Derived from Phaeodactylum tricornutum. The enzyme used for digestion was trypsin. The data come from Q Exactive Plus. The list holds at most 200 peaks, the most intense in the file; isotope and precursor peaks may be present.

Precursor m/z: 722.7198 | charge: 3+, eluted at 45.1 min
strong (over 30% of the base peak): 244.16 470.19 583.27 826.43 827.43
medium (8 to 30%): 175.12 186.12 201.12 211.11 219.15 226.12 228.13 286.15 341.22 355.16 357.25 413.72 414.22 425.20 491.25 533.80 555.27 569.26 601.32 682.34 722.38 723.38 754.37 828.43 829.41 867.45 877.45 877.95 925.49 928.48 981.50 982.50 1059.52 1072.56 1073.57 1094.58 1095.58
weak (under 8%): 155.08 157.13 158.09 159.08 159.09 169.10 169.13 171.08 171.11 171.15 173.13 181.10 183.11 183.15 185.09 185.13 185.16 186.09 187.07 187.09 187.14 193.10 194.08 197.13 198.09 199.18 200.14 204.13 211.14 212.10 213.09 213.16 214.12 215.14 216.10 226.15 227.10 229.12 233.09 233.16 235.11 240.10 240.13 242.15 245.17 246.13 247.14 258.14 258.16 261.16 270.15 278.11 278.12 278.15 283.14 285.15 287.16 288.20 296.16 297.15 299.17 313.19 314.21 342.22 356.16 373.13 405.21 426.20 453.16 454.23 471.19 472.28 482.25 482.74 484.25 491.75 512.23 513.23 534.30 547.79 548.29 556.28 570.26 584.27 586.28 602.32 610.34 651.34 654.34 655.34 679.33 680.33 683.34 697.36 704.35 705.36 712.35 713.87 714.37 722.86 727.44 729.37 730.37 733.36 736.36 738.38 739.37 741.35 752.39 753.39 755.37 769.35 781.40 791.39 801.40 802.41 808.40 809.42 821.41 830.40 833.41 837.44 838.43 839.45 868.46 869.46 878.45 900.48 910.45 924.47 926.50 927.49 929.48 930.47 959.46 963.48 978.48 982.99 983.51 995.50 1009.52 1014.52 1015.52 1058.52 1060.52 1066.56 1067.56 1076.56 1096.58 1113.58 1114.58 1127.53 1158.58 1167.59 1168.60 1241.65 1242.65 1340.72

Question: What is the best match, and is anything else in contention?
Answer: VQGKPPTESGLFVPQEDLPK (0.99)

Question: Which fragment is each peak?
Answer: y7 at 826.43; y7 13C at 827.43; internal-PQED at 470.19; y2 at 244.16; internal-PQEDL at 583.27; b2 at 228.13; y7^2 at 413.72; b10 at 981.50; b11 at 1094.58; internal-PQE at 355.16; y8 at 925.49; b11 13C at 1095.58; y9 at 1072.56; y16^2 13C at 877.95; b2-17 at 211.11; internal-PPTE at 425.20; b10 13C at 982.50; y7^2 13C at 414.22; y7 13C2 at 828.43; y16^2 at 877.45; b10^2 at 491.25; y3 at 357.25; y5 at 601.32; internal-PPTESG at 569.26; y9 13C at 1073.57; y8 13C at 926.50; internal-PQED 13C at 471.19; internal-PQEDL 13C at 584.27; b12 at 1241.65; y6 at 729.37; b10 13C2 at 983.51; b10-18^2 at 482.25; b3 at 285.15; internal-SGLF at 405.21; internal-PPTES at 512.23; y2-18 at 226.15; b11^2 at 547.79; a2 at 200.14; b12 13C at 1242.65; internal-PPT at 296.16; internal-QED at 373.13; y5 13C at 602.32; internal-PPT-18 at 278.15; b10-18 at 963.48; b11 13C2 at 1096.58; y2 13C at 245.17; b10-18^2 13C at 482.74; b8 at 837.44; b10^2 13C at 491.75; b11^2 13C at 548.29; b9 at 924.47; y6-17 at 712.35; internal-PPTESG 13C at 570.26; internal-PPTES 13C at 513.23; internal-PPTE 13C at 426.20; b13 at 1340.72; b9-17^2 at 454.23; b5-17^2 at 247.14; internal-PQE 13C at 356.16

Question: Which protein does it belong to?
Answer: Uncharacterized protein (PTTT1_LOCUS53876, A0A8J9XAH3), residues 63 to 82.